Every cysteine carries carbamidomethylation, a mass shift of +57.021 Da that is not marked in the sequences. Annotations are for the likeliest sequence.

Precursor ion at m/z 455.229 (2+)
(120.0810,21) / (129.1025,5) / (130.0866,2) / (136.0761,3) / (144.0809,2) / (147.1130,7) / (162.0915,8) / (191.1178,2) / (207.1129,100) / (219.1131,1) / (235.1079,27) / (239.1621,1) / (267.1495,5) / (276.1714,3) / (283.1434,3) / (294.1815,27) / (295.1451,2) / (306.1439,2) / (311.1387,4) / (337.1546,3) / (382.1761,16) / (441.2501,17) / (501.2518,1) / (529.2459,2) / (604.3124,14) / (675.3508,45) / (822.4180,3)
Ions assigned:
147.1130: y1
294.1815: y2
441.2501: y3
604.3124: y4
675.3508: y5
822.4180: y6
235.1079: b2
306.1439: b3
129.1025: y1-H2O
130.0866: y1-NH3
276.1714: y2-H2O
207.1129: a2
191.1178: int(FA-CO)
219.1131: int(FA)
267.1495: int(FF-CO)
283.1434: int(YF-CO)
295.1451: int(FF)
311.1387: int(YF)
382.1761: int(FAY)
529.2459: int(FAYF)
120.0810: imm(F)
136.0761: imm(Y)
Proposed peptide: SFAYFFK
Estimated probability: 0.99
Chemical formula: C48H60N8O10
Monoisotopic mass: 908.4432 Da
Taxon: Spodoptera frugiperda
Stretches of unproven order: none

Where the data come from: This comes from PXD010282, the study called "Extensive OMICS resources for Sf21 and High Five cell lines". Organisms in this study: Spodoptera frugiperda and Trichoplusia ni. Conditions of this sample: strain: High Five; material: cells; extract: tryptic peptides, high pH reversed-phase prefractionated; method: MaxQuant Andromeda peak list, HCD FTMS. The protease used was trypsin. The peak lists were processed by MaxQuant, which moves fragments of known charge to their 1+ m/z.